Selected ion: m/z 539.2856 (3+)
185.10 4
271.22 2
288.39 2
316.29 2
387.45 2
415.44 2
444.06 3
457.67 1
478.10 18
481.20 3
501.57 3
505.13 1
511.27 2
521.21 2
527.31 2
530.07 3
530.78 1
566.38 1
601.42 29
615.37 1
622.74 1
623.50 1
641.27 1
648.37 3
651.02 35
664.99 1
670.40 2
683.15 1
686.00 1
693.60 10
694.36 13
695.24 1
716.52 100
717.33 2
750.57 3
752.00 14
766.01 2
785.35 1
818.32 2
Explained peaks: 185.10 is b2; 271.22 is y2-NH3; 316.29 is b3; 415.44 is b4; 444.06 is y7++; 478.10 is b9-H2O++ or y12+++; 501.57 is y8++; 601.42 is y10++; 651.02 is y11++; 716.52 is y12++; 752.00 is y13++
Leading candidate: LAMVEADLERAELR - 99%
Mods: none | Chemical formula: C68H118N20O23S | Monoisotopic mass: 1614.8399 Da | Mass error: -3.1 ppm | Matched intensity: 76% | Bond coverage: 6 of 13 | Protein match: Tropomyosin (BEMITA_LOCUS3840, A0A9P0CAC4) | Protein positions: 169-182 | Taxon: Bemisia tabaci | Residues the ladder does not order: E5-A6, L8-R14

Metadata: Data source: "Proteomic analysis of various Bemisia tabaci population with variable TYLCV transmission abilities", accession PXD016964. The material is from Bemisia tabaci. Sample conditions: material: whole adult insects; medium: cotton seedlings. Digestion protease: trypsin. The mass spectrometer was LTQ Orbitrap Velos. Expect fragment mass errors of up to 0.5 m/z.